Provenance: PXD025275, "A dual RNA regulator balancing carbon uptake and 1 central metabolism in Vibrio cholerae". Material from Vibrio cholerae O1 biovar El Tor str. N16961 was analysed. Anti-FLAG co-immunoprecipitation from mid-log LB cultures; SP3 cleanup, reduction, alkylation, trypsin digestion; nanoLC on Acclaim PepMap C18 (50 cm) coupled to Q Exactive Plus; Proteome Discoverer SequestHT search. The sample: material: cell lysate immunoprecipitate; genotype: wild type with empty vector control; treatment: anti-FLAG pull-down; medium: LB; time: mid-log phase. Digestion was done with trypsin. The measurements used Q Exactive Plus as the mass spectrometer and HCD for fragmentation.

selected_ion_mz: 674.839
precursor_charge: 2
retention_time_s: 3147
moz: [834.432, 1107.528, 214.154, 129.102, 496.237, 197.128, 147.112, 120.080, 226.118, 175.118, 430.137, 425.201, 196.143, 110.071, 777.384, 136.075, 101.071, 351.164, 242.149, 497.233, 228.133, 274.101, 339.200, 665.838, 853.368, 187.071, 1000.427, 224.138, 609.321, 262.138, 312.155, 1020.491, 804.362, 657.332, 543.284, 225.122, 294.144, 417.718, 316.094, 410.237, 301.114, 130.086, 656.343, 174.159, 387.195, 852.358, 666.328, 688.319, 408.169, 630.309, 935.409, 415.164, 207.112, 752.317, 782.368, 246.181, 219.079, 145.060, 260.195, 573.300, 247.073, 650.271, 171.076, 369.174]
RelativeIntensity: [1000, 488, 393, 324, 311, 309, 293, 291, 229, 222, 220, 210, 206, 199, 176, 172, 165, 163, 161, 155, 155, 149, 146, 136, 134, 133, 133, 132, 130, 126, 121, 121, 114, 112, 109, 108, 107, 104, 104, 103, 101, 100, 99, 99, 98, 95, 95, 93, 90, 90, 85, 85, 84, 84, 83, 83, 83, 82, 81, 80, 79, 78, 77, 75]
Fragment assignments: 147.11 is y1 +K | 262.14 is y2 +D | 425.20 is y3 +Y | 496.24 is y4 +A | 609.32 is y5 +I | 834.43 is y7 +PQ | 417.72 is y7++ | 1020.49 is y9 +GE | 1107.53 is y10 +S | 242.15 is b2 +QL | 129.10 is y1-H2O | 130.09 is y1-NH3 | 224.14 is b2-H2O | 225.12 is b2-NH3 | 312.16 is b3-NH3 | 369.17 is b4-NH3 | 497.23 is b5-H2O | 101.07 is a1 | 214.15 is a2 | 665.84 is precursor-H2O++ | 666.33 is precursor-NH3++ | 145.06 is SG internal | 187.07 is GE internal | 226.12 is PQ internal | 274.10 is SGE internal | 339.20 is PQI internal | 410.24 is PQIA internal | 573.30 is PQIAY internal | 136.08 is immonium Y
Rank 1: QLSGEPQIAYDK - 0.99
Modifications: none
Monoisotopic mass: 1347.6670 Da
Intensity explained: 57%
Protein match: Glutaminase (glsA, Q9KUR1)
Location: 142-153
Protein's organism: Vibrio cholerae
Precursor neutral mass: 1347.663 Da
Residues whose order the peaks leave open: Q1-L2, G4-E5, P6-Q7